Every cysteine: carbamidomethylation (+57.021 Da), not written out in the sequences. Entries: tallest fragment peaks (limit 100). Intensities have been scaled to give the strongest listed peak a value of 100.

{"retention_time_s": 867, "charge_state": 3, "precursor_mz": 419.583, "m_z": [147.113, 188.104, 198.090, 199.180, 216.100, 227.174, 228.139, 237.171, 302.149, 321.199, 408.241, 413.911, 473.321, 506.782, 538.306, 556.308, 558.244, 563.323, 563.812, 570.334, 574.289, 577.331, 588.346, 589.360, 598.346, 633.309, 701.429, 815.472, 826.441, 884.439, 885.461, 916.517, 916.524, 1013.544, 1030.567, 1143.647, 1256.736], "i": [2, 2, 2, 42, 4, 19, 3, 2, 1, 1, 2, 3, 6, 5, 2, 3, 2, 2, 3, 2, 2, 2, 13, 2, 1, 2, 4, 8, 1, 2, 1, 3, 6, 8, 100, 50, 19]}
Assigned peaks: y1 at 147.113, internal NT-28 at 188.104, a2 at 199.180, internal NT at 216.100, b2 at 227.174, y7(2+) at 408.241, prec-17(3+) at 413.911, y4 at 473.321, y9-18(2+) at 506.782, b5 at 556.308, y10-18(2+) at 563.323, y10-17(2+) at 563.812, y5-18 at 570.334, y5 at 588.346, y6 at 701.429, y7 at 815.472, y8 at 916.524, y9-17 at 1013.544, y9 at 1030.567, y10 at 1143.647, prec at 1256.736
Call: LLNTNIDGRIK, probability 99%
PTMs: none
Formula: C54H97N17O17
Explained intensity: 92%
Observed mass: 1255.727 Da
Order not shown by the fragments: G8-I10

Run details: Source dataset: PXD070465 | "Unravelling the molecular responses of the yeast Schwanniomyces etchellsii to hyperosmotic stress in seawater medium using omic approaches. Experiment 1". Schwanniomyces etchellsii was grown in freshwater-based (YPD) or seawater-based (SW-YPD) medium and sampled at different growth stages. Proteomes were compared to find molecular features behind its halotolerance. Protease used: trypsin. Data were collected on TripleTOF 6600+.